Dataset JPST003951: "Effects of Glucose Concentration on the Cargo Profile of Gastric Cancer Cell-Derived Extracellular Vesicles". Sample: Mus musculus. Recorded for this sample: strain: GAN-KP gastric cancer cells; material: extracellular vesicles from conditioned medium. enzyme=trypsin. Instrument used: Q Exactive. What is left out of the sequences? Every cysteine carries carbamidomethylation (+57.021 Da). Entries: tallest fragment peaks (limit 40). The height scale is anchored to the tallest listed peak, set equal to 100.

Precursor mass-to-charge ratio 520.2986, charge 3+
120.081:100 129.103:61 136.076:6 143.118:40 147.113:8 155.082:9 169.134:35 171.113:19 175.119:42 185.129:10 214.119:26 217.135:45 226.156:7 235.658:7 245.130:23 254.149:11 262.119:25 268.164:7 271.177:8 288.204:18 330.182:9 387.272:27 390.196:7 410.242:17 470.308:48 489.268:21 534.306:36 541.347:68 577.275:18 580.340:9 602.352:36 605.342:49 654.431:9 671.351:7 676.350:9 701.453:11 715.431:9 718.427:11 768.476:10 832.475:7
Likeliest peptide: LGPVGGVFNLAM[Oxidation]VLR, confident
Modified residues: oxidation on M12; Molecular formula: C71H119N19O18S; Calculated monoisotopic mass: 1557.8701 Da; Mass error: +2.5 ppm; Share of listed intensity explained: 66%; Bond coverage: 10 of 14; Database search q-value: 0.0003; Protein's organism: Mus musculus; Neutral mass: 1557.874 Da; Order taken from the database: L1-G2, V4-V7
Peak assignments: 120.081 -> imm F, 541.347 -> y5-CH4SO, 605.342 -> y5, 470.308 -> y4-CH4SO, 175.119 -> y1, 143.118 -> a2, 534.306 -> y4, 387.272 -> y3, 214.119 -> internal VGG, 262.119 -> internal FN, 171.113 -> b2, 288.204 -> y2, 410.242 -> internal PVGGV, 718.427 -> y6, 254.149 -> internal GPV, 185.129 -> internal LA, 768.476 -> y7-CH4SO, 155.082 -> internal GP, 654.431 -> y6-CH4SO, 580.340 -> b7, 271.177 -> y2-NH3, 832.475 -> y7, 268.164 -> b3